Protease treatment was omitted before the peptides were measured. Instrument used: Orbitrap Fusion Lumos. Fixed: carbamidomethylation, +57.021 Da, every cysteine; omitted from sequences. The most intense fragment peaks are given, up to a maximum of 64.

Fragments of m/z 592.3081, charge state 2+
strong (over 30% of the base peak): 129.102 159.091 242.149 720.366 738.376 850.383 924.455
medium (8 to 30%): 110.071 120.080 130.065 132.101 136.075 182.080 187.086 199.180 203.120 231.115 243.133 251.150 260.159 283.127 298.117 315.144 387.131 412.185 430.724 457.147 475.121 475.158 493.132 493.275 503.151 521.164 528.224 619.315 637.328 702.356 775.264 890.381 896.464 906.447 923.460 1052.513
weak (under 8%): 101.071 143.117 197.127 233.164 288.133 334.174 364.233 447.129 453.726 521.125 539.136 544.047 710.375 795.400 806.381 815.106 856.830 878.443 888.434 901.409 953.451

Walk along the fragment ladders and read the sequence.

The neutral mass of the precursor (m/z 592.3081, 2+) is 1182.602 Da.

In the b series, reading runs from the N-terminus and begins at a proton (1.007):
b2 251.150: +250.143 = perhaps H + L/I (order unknown)
b3 364.233: +113.083 = L/I
b4 493.275: +129.042 = E
b6 637.328: +144.053 = perhaps G + S (order unknown)
b7 738.376: +101.048 = T
b8 924.455: +186.079 = W
b9 1052.513: +128.058 = Q
Step from the last b ion to MH+ less water: 113.09 = L/I

The steps fix [gap 250.143]LE[gap 144.053]TWQL, where a mass stands for residues that they leave open. Each L may be isoleucine.

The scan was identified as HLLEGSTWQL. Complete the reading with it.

250.143: HL, 250.143 by calculation
144.053: GS, 144.053 by calculation
The whole peptide comes to 1182.603 Da, against 1182.602 measured.

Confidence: very high, 99%
Peak labels: Imm-Q (101.071) | Imm-H (110.071) | y(1) (132.101) | Imm-W (159.091) | y(2)-H2O (242.149) | y(2)-NH3 (243.133) | b(2) (251.150) | y(2) (260.159) | int TW (288.133) | int WQ (315.144) | b(3) (364.233) | b(8)-H2O²⁺ (453.726) | b(4) (493.275) | b(6)-H2O (619.315) | b(6) (637.328) | b(7)-H2O (720.366) | b(7) (738.376) | a(8) (896.464) | b(8)-H2O (906.447) | b(8) (924.455) | b(9) (1052.513)